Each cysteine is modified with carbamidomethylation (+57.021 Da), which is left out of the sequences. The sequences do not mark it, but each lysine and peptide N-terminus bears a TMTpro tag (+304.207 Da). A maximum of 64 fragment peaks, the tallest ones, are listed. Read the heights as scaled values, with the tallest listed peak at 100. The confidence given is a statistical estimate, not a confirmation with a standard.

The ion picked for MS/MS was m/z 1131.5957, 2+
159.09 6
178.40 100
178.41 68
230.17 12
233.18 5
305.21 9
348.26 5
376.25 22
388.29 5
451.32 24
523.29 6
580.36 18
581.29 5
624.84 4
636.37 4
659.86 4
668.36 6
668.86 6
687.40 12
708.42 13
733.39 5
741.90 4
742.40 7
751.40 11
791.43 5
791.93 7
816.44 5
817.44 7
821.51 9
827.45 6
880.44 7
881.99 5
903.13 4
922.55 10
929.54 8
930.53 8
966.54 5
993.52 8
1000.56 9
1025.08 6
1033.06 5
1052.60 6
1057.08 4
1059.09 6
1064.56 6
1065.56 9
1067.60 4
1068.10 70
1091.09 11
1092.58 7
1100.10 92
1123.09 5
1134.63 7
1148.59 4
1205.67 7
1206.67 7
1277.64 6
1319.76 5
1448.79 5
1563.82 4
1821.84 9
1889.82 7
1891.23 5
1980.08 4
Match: AM[Oxidation]LDELAM[Oxidation]ETLQEK
Estimated confidence: very strong
Modified residues: oxidation on M2 and oxidation on M8
Calculated mass: 2261.1780 Da
Mass error: -0.5 ppm
Share of listed intensity explained: 27%
Backbone bonds with an ion: 12 of 13
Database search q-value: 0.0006
Organism: Homo sapiens
Measured neutral mass: 2261.177 Da
Stretches of unproven order: M8-E9
Labelled peaks: 305.21 cleaved tag; 348.26 a1; 376.25 b1; 451.32 y1; 523.29 b2; 580.36 y2; 636.37 b3; 687.40 b4-CH4SO; 708.42 y3; 733.39 b4-H2O; 751.40 b4; 816.44 b5-CH4SO; 821.51 y4; 880.44 b5; 922.55 y5; 993.52 b6; 1000.56 b7-CH4SO; 1064.56 b7; 1134.63 y7-CH4SO; 1205.67 y8-CH4SO; 1206.67 y8-CH4SO isotope

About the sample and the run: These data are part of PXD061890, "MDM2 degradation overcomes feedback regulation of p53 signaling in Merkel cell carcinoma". The sample is from Homo sapiens. The proteins were cleaved with trypsin. MS instrument: Orbitrap Fusion Lumos | fragmentation: HCD.